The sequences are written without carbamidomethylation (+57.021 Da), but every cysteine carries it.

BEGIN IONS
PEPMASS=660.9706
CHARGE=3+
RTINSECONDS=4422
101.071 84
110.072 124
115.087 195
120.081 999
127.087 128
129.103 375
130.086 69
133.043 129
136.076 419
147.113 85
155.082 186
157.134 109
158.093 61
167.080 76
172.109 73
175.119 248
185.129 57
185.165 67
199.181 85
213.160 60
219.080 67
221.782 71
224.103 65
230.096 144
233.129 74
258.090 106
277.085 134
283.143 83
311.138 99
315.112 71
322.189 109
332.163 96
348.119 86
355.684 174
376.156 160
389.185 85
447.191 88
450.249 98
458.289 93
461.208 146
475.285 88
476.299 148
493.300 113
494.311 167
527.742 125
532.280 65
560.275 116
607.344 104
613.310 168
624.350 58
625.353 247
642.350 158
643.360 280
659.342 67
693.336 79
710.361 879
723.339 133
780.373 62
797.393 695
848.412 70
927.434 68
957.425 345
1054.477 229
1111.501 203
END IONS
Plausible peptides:
* LAM(ox)EVYFGPCSPYQFR (high)
Modified residues: oxidation on M3 | Formula: C91H129N21O25S2 | Calculated monoisotopic mass: 1979.8910 Da | Precursor error: -0.5 ppm | From protein: Flavin-containing monooxygenase 3 (FMO3, P31513) | Protein positions: 457-472 | Order not shown by the fragments: L1-A2
Fragment assignments:
101.07 imm Q
120.08 imm F
127.09 internal GP-CO
133.04 imm C(cam)
136.08 imm Y
155.08 internal GP
157.13 a2+
158.09 y1-NH3+
175.12 y1+
185.13 b2+
219.08 internal AM(ox)
230.10 internal PC-CO
258.09 internal PC
277.09 internal M(ox)E
283.14 internal YF-CO
311.14 internal YF
315.11 internal GPC
322.19 y2+
332.16 b3+
355.68 y5++
376.16 internal M(ox)EV
389.19 internal PYQ
447.19 internal AM(ox)EV
450.25 y3+
461.21 b4+
527.74 y8++
532.28 a5+
560.28 b5+
613.31 y4+
659.34 b6-CH4SO+
693.34 y5-NH3+
710.36 y5+
723.34 b6+
780.37 y6-NH3+
797.39 y6+
927.43 b8+
957.43 y7+
1054.48 y8+
1111.50 y9+

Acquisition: Sampled organism(s): Homo sapiens. Sample details: material: liver tissue; method: LC-MS/MS, Q Exactive HF. For digestion, trypsin was used. For these spectra the fragmentation method was HCD.